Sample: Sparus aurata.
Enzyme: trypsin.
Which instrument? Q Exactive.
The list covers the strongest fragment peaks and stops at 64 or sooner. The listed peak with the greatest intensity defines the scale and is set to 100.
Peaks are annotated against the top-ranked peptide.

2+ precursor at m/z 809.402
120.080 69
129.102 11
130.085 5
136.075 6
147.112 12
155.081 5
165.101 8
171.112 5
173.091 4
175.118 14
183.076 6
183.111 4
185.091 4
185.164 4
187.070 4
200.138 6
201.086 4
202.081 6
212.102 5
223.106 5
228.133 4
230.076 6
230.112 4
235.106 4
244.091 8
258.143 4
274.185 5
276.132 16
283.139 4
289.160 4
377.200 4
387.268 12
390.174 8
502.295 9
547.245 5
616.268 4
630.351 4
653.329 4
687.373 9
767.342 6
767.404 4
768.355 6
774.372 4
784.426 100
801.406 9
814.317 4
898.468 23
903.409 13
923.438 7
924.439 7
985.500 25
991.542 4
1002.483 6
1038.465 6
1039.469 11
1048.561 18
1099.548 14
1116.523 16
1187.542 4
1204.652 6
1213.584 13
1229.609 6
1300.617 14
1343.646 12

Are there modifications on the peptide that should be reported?
No, nothing to report.

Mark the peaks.
120.080: imm(F) | 155.081: internal-PG | 171.112: b2 | 175.118: y1 | 202.081: internal-SN | 212.102: internal-NP | 235.106: internal-FS | 244.091: internal-QD | 274.185: y2 | 283.139: internal-PGQ | 387.268: y3 | 502.295: y4 | 616.268: b6-NH3 | 630.351: y5 | 687.373: y6 | 767.404: y7-NH3 | 784.426: y7 | 898.468: y8 | 985.500: y9 | 1099.548: y10 | 1213.584: y11 | 1300.617: y12

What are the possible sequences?
LGFSNNSNPGQDLVR (prob. 0.99)

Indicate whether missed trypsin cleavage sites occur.
Zero missed sites.

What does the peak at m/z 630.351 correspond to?
Ion: y5. m/z: 630.351. Corresponds to the last 5 residues (QDLVR), charge 1+.

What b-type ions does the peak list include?
b2.

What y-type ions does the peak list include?
y1, y2, y3, y4, y5, y6, y7, y8, y9, y10, y11 and y12.